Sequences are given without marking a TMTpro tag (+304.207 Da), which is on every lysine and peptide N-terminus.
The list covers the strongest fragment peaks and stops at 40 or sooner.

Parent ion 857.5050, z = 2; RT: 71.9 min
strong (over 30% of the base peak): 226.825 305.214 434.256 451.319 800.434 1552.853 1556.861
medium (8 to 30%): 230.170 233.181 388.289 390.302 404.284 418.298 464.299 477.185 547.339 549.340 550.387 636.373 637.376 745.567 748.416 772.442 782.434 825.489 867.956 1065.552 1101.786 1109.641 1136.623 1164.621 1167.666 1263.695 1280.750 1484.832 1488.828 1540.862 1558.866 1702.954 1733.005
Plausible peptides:
1. EIGGSVW(diox)VVK, fairly high, 85%
Modifications: dioxidation on W7 | Formula: C66[13C]14H130N14[15N]4O22 | Share of listed intensity explained: 31% | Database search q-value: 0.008 | Protein match: Succinate--CoA ligase [ADP-forming] subunit beta (sucC, Q6MGW1) | Protein positions: 37-46 | Taxon: Bdellovibrio bacteriovorus
Annotated peaks: tag ion (305.214), b1 (434.256), y1 (451.319), b2 (547.339), y2 (550.387), b5 (748.416), b7 (1065.552), a8 (1136.623), b8 (1164.621), y8 (1167.666), b9 (1263.695), y9 (1280.750)

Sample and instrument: Digestion enzyme: trypsin. The data come from Orbitrap Fusion Lumos.